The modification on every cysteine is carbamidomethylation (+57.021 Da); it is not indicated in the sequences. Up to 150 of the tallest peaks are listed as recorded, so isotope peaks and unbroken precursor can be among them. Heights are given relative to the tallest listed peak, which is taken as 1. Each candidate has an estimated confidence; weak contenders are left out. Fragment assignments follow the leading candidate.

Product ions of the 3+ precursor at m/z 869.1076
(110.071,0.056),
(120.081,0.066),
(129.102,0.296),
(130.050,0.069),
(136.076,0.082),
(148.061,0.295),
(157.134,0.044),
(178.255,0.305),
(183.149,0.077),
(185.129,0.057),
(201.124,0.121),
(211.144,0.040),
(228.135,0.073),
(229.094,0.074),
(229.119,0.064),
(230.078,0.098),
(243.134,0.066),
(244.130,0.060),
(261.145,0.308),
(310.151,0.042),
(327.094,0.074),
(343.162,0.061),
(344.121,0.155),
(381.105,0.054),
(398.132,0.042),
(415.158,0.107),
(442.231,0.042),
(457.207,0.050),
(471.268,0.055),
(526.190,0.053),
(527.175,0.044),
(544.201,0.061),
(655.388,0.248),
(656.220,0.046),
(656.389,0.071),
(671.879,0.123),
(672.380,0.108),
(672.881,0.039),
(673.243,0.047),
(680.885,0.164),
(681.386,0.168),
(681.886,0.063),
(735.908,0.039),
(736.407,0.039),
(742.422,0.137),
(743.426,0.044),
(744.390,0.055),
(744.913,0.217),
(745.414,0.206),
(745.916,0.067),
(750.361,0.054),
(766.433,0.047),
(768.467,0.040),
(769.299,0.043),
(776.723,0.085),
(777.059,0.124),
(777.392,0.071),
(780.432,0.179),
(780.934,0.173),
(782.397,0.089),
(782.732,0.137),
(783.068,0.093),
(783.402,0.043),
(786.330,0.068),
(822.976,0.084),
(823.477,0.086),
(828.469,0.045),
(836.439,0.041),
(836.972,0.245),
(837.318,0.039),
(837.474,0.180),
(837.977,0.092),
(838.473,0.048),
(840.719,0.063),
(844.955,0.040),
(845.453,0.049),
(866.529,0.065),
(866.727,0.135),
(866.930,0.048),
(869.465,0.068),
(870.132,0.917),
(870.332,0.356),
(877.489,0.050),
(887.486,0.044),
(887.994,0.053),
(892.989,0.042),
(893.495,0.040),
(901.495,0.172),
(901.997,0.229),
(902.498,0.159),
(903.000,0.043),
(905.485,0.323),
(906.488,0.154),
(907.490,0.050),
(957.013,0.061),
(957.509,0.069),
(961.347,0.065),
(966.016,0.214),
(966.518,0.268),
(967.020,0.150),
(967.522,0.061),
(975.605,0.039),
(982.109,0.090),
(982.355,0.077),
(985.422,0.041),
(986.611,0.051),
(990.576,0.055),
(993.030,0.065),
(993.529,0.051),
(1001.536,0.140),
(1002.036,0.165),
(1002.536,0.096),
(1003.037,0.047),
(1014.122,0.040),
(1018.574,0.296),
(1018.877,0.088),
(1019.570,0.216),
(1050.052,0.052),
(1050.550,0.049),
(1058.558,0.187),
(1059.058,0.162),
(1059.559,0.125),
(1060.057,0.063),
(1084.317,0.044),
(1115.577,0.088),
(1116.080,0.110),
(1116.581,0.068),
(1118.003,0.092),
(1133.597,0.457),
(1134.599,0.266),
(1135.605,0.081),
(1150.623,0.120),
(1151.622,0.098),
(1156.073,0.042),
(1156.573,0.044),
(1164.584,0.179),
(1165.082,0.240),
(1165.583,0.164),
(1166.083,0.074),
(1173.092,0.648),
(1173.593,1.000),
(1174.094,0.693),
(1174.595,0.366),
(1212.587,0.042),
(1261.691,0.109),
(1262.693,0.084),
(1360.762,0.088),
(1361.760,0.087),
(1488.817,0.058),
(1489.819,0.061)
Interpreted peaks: 148.061 is y1, 261.145 is y2, 228.135 is b2, 471.268 is b4, 655.388 is b6, 742.422 is b7, 905.485 is b8, 1018.574 is b9, 1133.597 is b10, 1261.691 is b11, 1360.762 is b12, 680.885 is b12^2, 1488.817 is b13, 744.913 is b13^2, 780.432 is b14^2, 836.972 is b15^2, 901.495 is b16^2, 966.016 is b17^2, 1001.536 is b18^2, 1058.558 is b19^2, 1115.577 is b20^2, 1173.092 is b21^2, 130.050 is y1-H2O, 243.134 is y2-H2O, 786.330 is y7-H2O, 671.879 is b12-H2O^2, 735.908 is b13-H2O^2, 736.407 is b13-NH3^2, 957.013 is b17-H2O^2, 993.030 is b18-NH3^2, 1050.052 is b19-NH3^2, 1164.584 is b21-NH3^2, 877.489 is a8, 990.576 is a9, 157.134 is internal-LA-CO, 185.129 is internal-LA, 201.124 is internal-LD-CO, 229.094 is internal-NN, 229.119 is internal-LD, 230.078 is internal-ND, 244.130 is internal-DK, 343.162 is internal-NDL, 344.121 is internal-NND, 415.158 is internal-ANND, 442.231 is internal-QALE, 457.207 is internal-NNDL, 136.076 is Imm-Y, 656.389 is b6 13C, 672.380 is b12-H2O^2 13C, 672.881 is b12-H2O^2 13C2, 681.386 is b12^2 13C, 681.886 is b12^2 13C2, 743.426 is b7 13C, 745.414 is b13^2 13C, 745.916 is b13^2 13C2, 780.934 is b14^2 13C, 837.474 is b15^2 13C, 837.977 is b15^2 13C2, 838.473 is b15^2 13C3, 901.997 is b16^2 13C, 902.498 is b16^2 13C2, 903.000 is b16^2 13C3, 906.488 is b8 13C, 907.490 is b8 13C2, 957.509 is b17-H2O^2 13C, 966.518 is b17^2 13C, 967.020 is b17^2 13C2, 967.522 is b17^2 13C3, 993.529 is b18-NH3^2 13C, 1002.036 is b18^2 13C, 1002.536 is b18^2 13C2, 1003.037 is b18^2 13C3, 1019.570 is b9 13C, 1050.550 is b19-NH3^2 13C, 1059.058 is b19^2 13C, 1059.559 is b19^2 13C2, 1060.057 is b19^2 13C3, 1116.080 is b20^2 13C, 1116.581 is b20^2 13C2, 1134.599 is b10 13C, 1135.605 is b10 13C2, 1165.082 is b21-NH3^2 13C, 1165.583 is b21-NH3^2 13C2, 1166.083 is b21-NH3^2 13C3, 1173.593 is b21^2 13C, 1174.094 is b21^2 13C2, 1174.595 is b21^2 13C3, 1262.693 is b11 13C, 1361.760 is b12 13C, 1489.819 is b13 13C
Potential peptides:
- LNSRLASYLDKVQALEEANNDLE [99%]
Modified residues: none; Precursor error: -0.8 ppm; Bond coverage: 19 of 22; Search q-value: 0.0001; Precursor neutral mass: 2604.301 Da; Order taken from the database: L1-N2, S3-R4, L5-A6

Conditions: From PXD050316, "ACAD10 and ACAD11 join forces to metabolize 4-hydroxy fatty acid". The sample derives from Homo sapiens. Conditions of this sample: material: cell lysate affinity pull-down; extract: anti-HA pull-down. Protease for the digest: Glu-C. Spectra from Orbitrap Fusion Lumos, fragmentation method HCD.